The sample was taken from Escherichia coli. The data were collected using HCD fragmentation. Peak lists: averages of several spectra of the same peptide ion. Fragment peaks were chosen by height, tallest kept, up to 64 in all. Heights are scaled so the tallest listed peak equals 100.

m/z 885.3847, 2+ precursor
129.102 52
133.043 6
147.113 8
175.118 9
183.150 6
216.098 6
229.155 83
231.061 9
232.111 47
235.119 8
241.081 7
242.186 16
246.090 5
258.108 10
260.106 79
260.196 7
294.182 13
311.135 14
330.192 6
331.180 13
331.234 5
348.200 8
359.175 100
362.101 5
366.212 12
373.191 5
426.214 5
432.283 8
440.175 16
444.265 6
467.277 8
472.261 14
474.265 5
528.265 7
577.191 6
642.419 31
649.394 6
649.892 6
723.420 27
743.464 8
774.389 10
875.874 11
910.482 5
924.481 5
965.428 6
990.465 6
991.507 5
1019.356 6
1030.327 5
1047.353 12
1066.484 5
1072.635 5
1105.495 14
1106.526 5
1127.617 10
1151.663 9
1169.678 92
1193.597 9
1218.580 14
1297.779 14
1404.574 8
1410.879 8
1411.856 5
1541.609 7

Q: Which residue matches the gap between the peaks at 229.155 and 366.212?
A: A residue mass of 137.059, that of histidine (H), matches the observed gap of 137.057.

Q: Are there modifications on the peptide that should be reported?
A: No reportable modification.

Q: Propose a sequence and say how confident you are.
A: DDMNTSDMHPFIHPL, probability 99%

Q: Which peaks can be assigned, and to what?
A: y2 (229.155), y3 (366.212), y6 (723.420), y8 (991.507), y9 (1106.526), y10 (1193.597), b2 (231.061), b3 (362.101), b5 (577.191), b9 (1047.353), b12 (1404.574), b13 (1541.609), y3-H2O (348.200), b9-NH3 (1030.327), a9 (1019.356)

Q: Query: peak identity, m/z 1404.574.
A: mz=1404.574; ion=b12; description=the first 12 residues (DDMNTSDMHPFI), charge 1+

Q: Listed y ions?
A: y2, y3, y6, y8, y9 and y10.

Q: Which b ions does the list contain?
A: b2, b3, b5, b9, b12 and b13.